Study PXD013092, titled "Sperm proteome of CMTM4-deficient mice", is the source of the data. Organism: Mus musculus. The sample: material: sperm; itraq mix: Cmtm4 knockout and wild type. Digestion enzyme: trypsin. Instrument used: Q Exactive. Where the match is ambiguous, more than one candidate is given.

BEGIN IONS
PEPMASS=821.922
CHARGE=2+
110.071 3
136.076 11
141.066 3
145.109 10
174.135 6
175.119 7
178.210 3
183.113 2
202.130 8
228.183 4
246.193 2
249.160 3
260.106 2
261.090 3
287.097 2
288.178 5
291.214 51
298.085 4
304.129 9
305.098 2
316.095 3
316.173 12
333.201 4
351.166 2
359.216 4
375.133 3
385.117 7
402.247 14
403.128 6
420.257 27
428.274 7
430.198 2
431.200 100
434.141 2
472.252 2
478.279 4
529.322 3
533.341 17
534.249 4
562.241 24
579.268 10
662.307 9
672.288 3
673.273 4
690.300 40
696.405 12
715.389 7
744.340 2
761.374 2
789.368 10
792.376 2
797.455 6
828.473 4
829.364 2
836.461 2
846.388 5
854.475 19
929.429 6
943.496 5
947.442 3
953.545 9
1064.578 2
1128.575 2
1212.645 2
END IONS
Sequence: [iTRAQ4plex]-GNDMQVGTYIEK[iTRAQ4plex], 0.99
Elemental formula: C65[13C]6H115N17[15N]2O23S
Theoretical neutral mass: 1641.8276 Da
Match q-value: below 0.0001
Protein: NADH-ubiquinone oxidoreductase 75 kDa subunit, mitochondrial (Ndufs1, Q91VD9)
Protein positions: 201-212
Residues whose order the peaks leave open: none
Interpreted peaks: 291.21 (y1); 420.26 (y2); 533.34 (y3); 696.41 (y4); 797.46 (y5); 854.48 (y6); 953.55 (y7); 1212.65 (y9); 202.13 (b1); 316.17 (b2); 431.20 (b3); 562.24 (b4); 690.30 (b5); 789.37 (b6); 846.39 (b7); 947.44 (b8); 402.25 (y2-18); 836.46 (y6-18); 1064.58 (y8-17); 672.29 (b5-18); 673.27 (b5-17); 829.36 (b7-17); 929.43 (b8-18); 174.14 (a1); 288.18 (a2); 534.25 (a4); 662.31 (a5); 761.37 (a6); 260.11 (MQ internal); 375.13 (DMQ internal); 136.08 (Imm-Y); 145.11 (whole tag)